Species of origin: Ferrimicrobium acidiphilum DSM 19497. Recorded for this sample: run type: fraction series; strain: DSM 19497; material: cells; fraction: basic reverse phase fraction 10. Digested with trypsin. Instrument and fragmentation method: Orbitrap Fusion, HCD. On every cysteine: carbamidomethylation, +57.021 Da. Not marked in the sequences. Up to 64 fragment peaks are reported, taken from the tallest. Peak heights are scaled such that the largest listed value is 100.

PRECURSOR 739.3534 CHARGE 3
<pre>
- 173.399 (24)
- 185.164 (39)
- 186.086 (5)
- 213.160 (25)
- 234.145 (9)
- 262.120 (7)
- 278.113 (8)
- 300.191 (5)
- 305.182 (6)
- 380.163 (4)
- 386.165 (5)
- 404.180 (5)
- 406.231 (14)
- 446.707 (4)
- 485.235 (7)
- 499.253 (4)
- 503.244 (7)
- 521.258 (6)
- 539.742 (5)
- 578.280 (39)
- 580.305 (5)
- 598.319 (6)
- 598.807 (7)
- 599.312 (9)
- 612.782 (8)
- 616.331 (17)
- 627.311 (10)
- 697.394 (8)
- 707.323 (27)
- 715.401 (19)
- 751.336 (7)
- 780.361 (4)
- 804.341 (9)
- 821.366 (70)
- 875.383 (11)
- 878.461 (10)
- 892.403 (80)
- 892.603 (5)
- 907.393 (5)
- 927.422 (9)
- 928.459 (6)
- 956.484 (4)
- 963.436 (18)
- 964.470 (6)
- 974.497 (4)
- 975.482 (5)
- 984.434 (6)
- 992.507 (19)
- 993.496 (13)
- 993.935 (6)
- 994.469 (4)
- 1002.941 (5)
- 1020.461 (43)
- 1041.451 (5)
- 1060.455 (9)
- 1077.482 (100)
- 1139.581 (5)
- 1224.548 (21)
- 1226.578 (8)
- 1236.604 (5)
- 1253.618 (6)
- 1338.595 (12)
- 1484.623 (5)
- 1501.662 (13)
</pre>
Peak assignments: 234.145 -> y2; 305.182 -> y3; 406.231 -> y4; 521.258 -> y5; 578.280 -> y6; 707.323 -> y7; 821.366 -> y8; 892.403 -> y9; 446.707 -> y9++; 963.436 -> y10; 1020.461 -> y11; 1077.482 -> y12; 1224.548 -> y13; 612.782 -> y13++; 1338.595 -> y14; 1501.662 -> y15; 751.336 -> y15++; 213.160 -> b2; 300.191 -> b3; 616.331 -> b7; 715.401 -> b8; 878.461 -> b9; 992.507 -> b10; 1139.581 -> b11; 1253.618 -> b13; 503.244 -> y5-H2O; 804.341 -> y8-NH3; 875.383 -> y9-NH3; 1060.455 -> y12-NH3; 1484.623 -> y15-NH3; 993.935 -> y21-NH3++; 598.319 -> b7-H2O; 697.394 -> b8-H2O; 974.497 -> b10-H2O; 975.482 -> b10-NH3; 1236.604 -> b13-NH3; 185.164 -> a2; 186.086 -> int AN; 262.120 -> int NF; 278.113 -> int YN; 386.165 -> int AANE
First choice: LVSSTGAVYNFGGAANEGDTASK (99%)
Modified residues: none; Calculated monoisotopic mass: 2215.0393 Da; Share of listed intensity explained: 82%; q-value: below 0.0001; From protein: SCP domain-containing protein (FEAC_26540, A0A0D8FR53); Taxon: Ferrimicrobium acidiphilum; Neutral mass: 2215.038 Da; Cleavage: one end was not made by the enzyme; Residues the ladder does not order: L1-V2, S4-A7, S22-K23